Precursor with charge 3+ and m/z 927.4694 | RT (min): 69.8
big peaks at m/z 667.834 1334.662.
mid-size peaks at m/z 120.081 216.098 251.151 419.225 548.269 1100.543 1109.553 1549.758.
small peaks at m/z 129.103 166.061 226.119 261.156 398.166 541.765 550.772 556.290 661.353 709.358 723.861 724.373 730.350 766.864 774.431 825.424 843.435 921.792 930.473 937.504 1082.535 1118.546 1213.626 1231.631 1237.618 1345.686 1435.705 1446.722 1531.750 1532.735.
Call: IHSAFSSLSSTINTPQGDYLLESANK (fairly high, 90%)
PTMs: none
Molecular formula: C121H190N32O43
Theoretical neutral mass: 2779.3665 Da
Error: +7.2 ppm
Bond coverage: 17 of 25
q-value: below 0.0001
Precursor neutral mass: 2779.386 Da
Identified fragments: 120.08 is Imm-F; 129.10 is y1-H2O+; 216.10 is internal-NT; 226.12 is internal-PQ; 251.15 is b2+; 261.16 is y2+; 398.17 is internal-PQGD; 419.23 is y4+; 548.27 is y5+; 550.77 is b11-H2O++; 556.29 is b5+; 661.35 is y6+; 667.83 is y12++; 709.36 is y13-H2O++; 723.86 is b14++; 730.35 is b7+; 766.86 is y14-NH3++; 774.43 is y7+; 825.42 is b8-H2O+; 843.44 is b8+; 921.79 is p-NH3+++; 930.47 is b9+; 937.50 is y8+; 1100.54 is b11-H2O+; 1109.55 is y10+; 1118.55 is b11+; 1213.63 is b12-H2O+; 1231.63 is b12+; 1237.62 is y11+; 1334.66 is y12+; 1345.69 is b13+; 1435.71 is y13+; 1446.72 is b14+; 1531.75 is y14-H2O+; 1532.74 is y14-NH3+; 1549.76 is y14+

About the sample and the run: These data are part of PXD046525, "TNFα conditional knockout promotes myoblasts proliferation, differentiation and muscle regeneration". The sample originates from Mus musculus. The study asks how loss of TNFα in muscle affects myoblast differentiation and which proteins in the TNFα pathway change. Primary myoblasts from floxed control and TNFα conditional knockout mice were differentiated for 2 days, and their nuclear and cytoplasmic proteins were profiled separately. Nuclear/cytoplasmic protein kit extraction, sonication, acetone precipitation, trypsin digestion, DTT/IAA; nanoLC (EASY-nLC 1200, 25 cm C18, 90 min gradient) on Orbitrap Exploris 480 with FAIMS (-45/-65 V), DDA top-25 HCD. Sample details: material: primary myoblasts; genotype: floxed control (Tnf flox); time: 2 days differentiation; extract: cytoplasmic protein fraction. The digesting enzyme was trypsin. The mass spectrometer used was Orbitrap Exploris 480, with HCD as the fragmentation method.